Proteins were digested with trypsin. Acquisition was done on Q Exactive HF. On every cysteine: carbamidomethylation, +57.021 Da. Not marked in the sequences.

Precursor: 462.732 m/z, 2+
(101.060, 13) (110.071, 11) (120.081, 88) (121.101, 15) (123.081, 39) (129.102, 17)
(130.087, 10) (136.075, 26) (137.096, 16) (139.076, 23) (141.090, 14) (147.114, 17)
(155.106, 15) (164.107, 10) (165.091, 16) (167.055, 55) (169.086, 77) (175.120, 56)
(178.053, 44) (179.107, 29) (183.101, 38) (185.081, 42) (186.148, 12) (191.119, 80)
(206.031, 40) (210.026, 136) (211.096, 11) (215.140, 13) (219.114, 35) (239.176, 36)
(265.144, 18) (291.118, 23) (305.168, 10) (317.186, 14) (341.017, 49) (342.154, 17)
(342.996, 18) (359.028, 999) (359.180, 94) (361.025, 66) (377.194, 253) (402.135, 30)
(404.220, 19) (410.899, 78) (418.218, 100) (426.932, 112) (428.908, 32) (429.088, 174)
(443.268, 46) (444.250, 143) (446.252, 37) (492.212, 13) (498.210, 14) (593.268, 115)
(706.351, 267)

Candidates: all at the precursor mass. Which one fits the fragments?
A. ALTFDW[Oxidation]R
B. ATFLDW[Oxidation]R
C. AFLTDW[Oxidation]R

Which one? C, AFLTDW[Oxidation]R. In terms of matched b and y ions, the counts are 3 for A, 3 for B and 5 for C.

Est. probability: 0.90
Fragment annotation: y1+ = 175.120, y2+ = 377.194, y4+ = 593.268, y5+ = 706.351, b2+ = 219.114, y2-H2O+ = 359.180, a2+ = 191.119, F immonium = 120.081